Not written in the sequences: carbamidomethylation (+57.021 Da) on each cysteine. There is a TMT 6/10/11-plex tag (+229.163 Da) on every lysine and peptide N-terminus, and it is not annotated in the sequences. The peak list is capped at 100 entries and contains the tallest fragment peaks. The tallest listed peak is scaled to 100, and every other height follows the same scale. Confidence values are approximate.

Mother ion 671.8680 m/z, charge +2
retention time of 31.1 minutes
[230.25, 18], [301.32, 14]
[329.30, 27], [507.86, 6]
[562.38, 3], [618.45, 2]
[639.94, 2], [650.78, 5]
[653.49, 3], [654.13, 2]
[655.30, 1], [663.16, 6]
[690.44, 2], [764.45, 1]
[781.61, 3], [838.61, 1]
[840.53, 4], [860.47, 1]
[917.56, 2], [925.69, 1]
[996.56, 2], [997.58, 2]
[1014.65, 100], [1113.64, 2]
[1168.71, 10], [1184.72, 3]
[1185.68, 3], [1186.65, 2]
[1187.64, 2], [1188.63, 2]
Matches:
1. VPGGLQGSQDR - very strong
Modifications: only the fixed ones | Molecular formula: C53[13C]4H96N17[15N]O19 | Calculated monoisotopic mass: 1341.7204 Da | Error: +0.8 ppm | Cleavages seen: 7 of 10 | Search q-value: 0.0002 | Organism: Homo sapiens | Order not fixed by the main ion series: G3-L5, Q9-D10
Matched peaks: {"a1": 301.32, "b1": 329.30, "y10^2+": 507.86, "y5": 562.38, "b5": 653.49, "prec-H2O^2+": 663.16, "y6": 690.44, "b6": 781.61, "b7": 838.61, "y9": 917.56, "b8": 925.69, "y10-H2O": 996.56, "y10": 1014.65, "b10": 1168.71}

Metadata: In terms of species, the sample is from Homo sapiens. Sample details: run type: fraction series; strain: Jurkat; material: cells; health: T-cell acute lymphoblastic leukemia cell line; time: 4 hours; tmt channels: vehicle (DMSO) x3, ALV1 1 µM, ALV2 1 µM; fraction: 20. Proteolysis was carried out with trypsin. Measured on Orbitrap Fusion Lumos (CID). Low-resolution MS/MS; allow 0.5 m/z on fragment masses.